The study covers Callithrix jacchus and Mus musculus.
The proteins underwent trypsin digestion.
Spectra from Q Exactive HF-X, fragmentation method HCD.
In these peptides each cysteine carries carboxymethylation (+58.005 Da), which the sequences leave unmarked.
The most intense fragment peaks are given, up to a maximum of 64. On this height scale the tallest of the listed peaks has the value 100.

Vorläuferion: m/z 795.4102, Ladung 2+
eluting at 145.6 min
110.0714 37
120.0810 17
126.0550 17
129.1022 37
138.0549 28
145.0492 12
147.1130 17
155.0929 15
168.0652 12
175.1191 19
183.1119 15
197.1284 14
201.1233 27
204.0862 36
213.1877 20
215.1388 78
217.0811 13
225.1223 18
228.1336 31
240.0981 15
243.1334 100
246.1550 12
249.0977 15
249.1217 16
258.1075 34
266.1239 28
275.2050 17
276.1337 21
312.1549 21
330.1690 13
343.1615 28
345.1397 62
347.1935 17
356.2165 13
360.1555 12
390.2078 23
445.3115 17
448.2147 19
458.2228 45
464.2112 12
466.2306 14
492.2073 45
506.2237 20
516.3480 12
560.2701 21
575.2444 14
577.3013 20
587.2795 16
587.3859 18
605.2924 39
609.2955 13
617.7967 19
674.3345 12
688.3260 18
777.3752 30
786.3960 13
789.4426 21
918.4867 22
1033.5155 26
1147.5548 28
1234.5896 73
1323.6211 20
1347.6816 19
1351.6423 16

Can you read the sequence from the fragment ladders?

The precursor has m/z 795.4102 and charge 2+, which gives a neutral mass of 1588.806 Da.

y series, read from the C-terminus, starting from water plus a proton (19.018):
y1 147.1130: +128.0952 = K
y2 275.2050: +128.0920 = K
y4 445.3115: +170.1065 = possibly A + V, or G + L/I (order not shown)
y5 516.3480: +71.0365 = A
y6 587.3859: +71.0379 = A
y8 789.4426: +202.0567 = possibly D + S (order not shown)
y9 918.4867: +129.0441 = E
y10 1033.5155: +115.0288 = D
y11 1147.5548: +114.0393 = N
y12 1234.5896: +87.0348 = S
y13 1347.6816: +113.0920 = L/I
MH+ minus the last y ion: 242.13 = possibly E + L/I, or K + N (order not shown)

b series from the N-terminal end, starting value H+ (1.007):
b2 243.1334: +242.1261 = possibly E + L/I, or K + N (order not shown)
b3 356.2165: +113.0831 = L/I

These steps get as far as [gap 242.1261]LSNDE[gap 202.0567]AA[gap 170.1065]KK, leaving the gaps open. Read L as L or I.

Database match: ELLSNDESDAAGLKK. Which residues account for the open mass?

EL accounts for the 242.1261 gap (calc. 242.127).
SD accounts for the 202.0567 gap (calc. 202.059).
GL accounts for the 170.1065 gap (calc. 170.106).
The peptide's calculated mass is 1588.794 Da.

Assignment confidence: 90%
Fragment matches:
mz,ion
129.1022,y1-H2O
147.1130,y1
215.1388,a2
225.1223,b2-H2O
243.1334,b2
258.1075,int. DAA
275.2050,y2
345.1397,int. SDAA
356.2165,b3
445.3115,y4
516.3480,y5
587.3859,y6
617.7967,y12++
674.3345,y13++
786.3960,parent-H2O++
789.4426,y8
918.4867,y9
1033.5155,y10
1147.5548,y11
1234.5896,y12
1347.6816,y13